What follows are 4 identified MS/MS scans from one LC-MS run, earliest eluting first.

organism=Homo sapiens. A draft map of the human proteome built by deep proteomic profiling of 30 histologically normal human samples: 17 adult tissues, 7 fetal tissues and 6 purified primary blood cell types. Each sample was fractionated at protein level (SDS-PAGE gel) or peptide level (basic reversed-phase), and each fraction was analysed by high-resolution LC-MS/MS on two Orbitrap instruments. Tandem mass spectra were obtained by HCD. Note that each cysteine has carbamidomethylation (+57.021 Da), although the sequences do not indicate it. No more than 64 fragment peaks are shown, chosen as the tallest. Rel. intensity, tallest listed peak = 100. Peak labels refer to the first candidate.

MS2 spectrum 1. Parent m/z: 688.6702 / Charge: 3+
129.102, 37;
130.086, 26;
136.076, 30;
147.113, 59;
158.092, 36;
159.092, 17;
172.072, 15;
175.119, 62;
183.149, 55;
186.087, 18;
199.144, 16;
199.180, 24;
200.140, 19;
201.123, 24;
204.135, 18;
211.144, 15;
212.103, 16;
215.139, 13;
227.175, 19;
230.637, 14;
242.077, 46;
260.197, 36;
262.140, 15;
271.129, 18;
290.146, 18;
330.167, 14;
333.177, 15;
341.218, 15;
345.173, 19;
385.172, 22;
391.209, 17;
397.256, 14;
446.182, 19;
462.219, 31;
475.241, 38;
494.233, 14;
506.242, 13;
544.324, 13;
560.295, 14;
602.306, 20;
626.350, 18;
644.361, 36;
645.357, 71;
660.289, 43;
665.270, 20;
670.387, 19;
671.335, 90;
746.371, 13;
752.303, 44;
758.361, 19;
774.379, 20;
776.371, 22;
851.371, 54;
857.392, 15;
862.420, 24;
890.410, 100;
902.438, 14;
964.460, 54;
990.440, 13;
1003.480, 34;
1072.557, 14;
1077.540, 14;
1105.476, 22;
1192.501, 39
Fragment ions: 147.113: y1 | 262.140: y2 | 665.270: y5 | 752.303: y6 | 851.371: y7 | 964.460: y8 | 1077.540: y9 | 391.209: b3 | 602.306: b5 | 345.173: b6++ | 776.371: b7 | 890.410: b8 | 494.233: b9++ | 129.102: y1-H2O | 130.086: y1-NH3 | 758.361: b7-H2O | 862.420: a8 | 159.092: imm. W
Best match: RFSPNSSNPIIVSCGWDK
Conf.: 0.99
Calculated monoisotopic mass: 2062.9895 Da
Precursor mass error: -0.3 ppm
Protein: Small ribosomal subunit protein RACK1 (RACK1, P63244)
Order not shown by the fragments: R1-S3, P4-N5, C14-W16

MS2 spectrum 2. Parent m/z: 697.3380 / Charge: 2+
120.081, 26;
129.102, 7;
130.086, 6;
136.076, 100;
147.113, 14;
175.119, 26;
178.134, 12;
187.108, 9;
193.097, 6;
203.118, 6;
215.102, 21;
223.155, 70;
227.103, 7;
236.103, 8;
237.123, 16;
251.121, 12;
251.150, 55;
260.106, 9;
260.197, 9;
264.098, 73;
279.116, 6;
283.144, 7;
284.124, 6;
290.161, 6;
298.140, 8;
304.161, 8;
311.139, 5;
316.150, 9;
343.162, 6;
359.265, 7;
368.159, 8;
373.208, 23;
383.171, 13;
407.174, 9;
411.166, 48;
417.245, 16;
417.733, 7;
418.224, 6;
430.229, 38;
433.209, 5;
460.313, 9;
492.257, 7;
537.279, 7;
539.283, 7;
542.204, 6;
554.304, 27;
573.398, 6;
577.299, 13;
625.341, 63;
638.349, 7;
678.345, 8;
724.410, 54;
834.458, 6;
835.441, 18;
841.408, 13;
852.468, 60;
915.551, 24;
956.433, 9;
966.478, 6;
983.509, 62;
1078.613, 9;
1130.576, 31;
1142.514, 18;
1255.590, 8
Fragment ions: 175.119: y1 | 304.161: y2 | 417.245: y3 | 554.304: y4 | 625.341: y5 | 724.410: y6 | 852.468: y7 | 983.509: y8 | 492.257: y8++ | 1130.576: y9 | 264.098: b2 | 411.166: b3 | 542.204: b4 | 537.279: y4-NH3 | 834.458: y7-H2O | 835.441: y7-NH3 | 417.733: y7-H2O++ | 418.224: y7-NH3++ | 966.478: y8-NH3 | 236.103: a2 | 383.171: a3 | 223.155: internal HL-CO | 251.121: internal FM-CO | 251.150: internal HL | 260.106: internal MQ | 279.116: internal FM | 283.144: internal YF-CO | 311.139: internal YF | 407.174: internal FMQ | 120.081: imm. F | 136.076: imm. Y
Best match: (carb)-GYFMQVAHLER
Conf.: 0.99
Calculated monoisotopic mass: 1392.6609 Da
Precursor mass error: +0.4 ppm
Protein: ATP-dependent RNA helicase DHX15 (DHX15, O43143)
Order not shown by the fragments: G1-Y2

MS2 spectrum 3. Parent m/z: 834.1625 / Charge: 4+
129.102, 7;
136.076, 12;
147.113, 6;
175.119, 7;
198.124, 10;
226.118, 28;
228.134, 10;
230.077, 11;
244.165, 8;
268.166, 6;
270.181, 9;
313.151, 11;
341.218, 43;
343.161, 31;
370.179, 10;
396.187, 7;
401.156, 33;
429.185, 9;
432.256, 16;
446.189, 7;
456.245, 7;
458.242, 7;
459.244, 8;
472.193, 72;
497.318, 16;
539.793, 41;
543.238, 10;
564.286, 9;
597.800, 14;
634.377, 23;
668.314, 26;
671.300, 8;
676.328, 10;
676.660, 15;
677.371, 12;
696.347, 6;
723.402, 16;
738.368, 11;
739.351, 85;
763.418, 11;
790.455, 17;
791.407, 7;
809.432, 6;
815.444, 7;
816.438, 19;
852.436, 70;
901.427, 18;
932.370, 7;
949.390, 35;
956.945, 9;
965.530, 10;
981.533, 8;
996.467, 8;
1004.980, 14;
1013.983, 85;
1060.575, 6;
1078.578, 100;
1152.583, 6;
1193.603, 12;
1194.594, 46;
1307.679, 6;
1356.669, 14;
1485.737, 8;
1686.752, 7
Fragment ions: 147.113: y1 | 244.165: y2 | 341.218: y3 | 497.318: y4 | 634.377: y5 | 763.418: y6 | 981.533: y8 | 1078.578: y9 | 539.793: y9++ | 1193.603: y10 | 1356.669: y11 | 901.427: y15++ | 1013.983: y17++ | 676.328: y17+++ | 401.156: b3 | 472.193: b4 | 668.314: b6 | 739.351: b7 | 370.179: b7++ | 852.436: b8 | 1194.594: b11 | 597.800: b11++ | 1307.679: b12 | 129.102: y1-H2O | 1060.575: y9-H2O | 956.945: y16-NH3++ | 1004.980: y17-H2O++ | 198.124: internal PQ-CO | 226.118: internal PQ | 228.134: internal LN | 230.077: internal ND | 268.166: internal APV | 313.151: internal PQS | 343.161: internal LND | 446.189: internal QSTE | 456.245: internal LLND | 543.238: internal PQSTE | 671.300: internal PQSTEQ | 738.368: internal PFAEHR | 136.076: imm. Y | 676.660: y17+++ isotope
Best match: (carb)-GYHAPVALLNDIPQSTEQYDPFAEHRPPK
Conf.: 0.99
Calculated monoisotopic mass: 3332.6214 Da
Precursor mass error: -0.2 ppm
Protein: Splicing factor 3B subunit 1 (SF3B1, O75533)
Order not shown by the fragments: G1-H3, P5-V6, L9-D11, P13-Q14, S15-Q18, F22-A23

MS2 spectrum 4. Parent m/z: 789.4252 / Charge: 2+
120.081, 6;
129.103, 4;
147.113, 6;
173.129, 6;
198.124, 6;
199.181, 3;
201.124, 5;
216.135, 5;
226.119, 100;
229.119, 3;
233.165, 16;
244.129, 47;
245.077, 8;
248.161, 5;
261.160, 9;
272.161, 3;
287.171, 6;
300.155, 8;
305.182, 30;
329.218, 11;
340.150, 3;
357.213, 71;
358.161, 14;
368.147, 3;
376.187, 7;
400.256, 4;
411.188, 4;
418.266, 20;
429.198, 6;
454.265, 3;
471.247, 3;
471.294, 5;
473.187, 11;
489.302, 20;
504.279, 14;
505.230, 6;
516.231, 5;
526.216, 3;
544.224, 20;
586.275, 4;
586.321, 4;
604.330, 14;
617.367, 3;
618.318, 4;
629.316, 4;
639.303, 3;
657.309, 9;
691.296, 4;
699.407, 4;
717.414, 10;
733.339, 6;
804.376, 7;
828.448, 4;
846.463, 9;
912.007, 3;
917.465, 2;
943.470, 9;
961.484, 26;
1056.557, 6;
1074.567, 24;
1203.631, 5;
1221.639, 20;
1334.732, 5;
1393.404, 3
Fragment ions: 147.113: y1 | 248.161: y2 | 305.182: y3 | 418.266: y4 | 489.302: y5 | 604.330: y6 | 717.414: y7 | 846.463: y8 | 961.484: y9 | 1074.567: y10 | 1221.639: y11 | 1334.732: y12 | 244.129: b2 | 357.213: b3 | 504.279: b4 | 617.367: b5 | 129.103: y1-H2O | 287.171: y3-H2O | 400.256: y4-H2O | 471.294: y5-H2O | 586.321: y6-H2O | 699.407: y7-H2O | 828.448: y8-H2O | 943.470: y9-H2O | 1056.557: y10-H2O | 1203.631: y11-H2O | 226.119: b2-H2O | 216.135: a2 | 329.218: a3 | 201.124: internal ID-CO | 229.119: internal ID | 233.165: internal IF-CO | 245.077: internal DE | 261.160: internal IF | 272.161: internal IGT | 300.155: internal LDA | 340.150: internal IDE-H2O | 358.161: internal IDE | 376.187: internal FID | 429.198: internal ELDA | 471.247: internal IDEL | 473.187: internal DELD | 505.230: internal FIDE | 120.081: imm. F
Best match: (carb)-SIIFIDELDAIGTK
Conf.: 0.99
Calculated monoisotopic mass: 1576.8348 Da
Precursor mass error: +0.6 ppm
Protein: 26S proteasome regulatory subunit 6A (PSMC3, P17980)
Order not shown by the fragments: S1-I2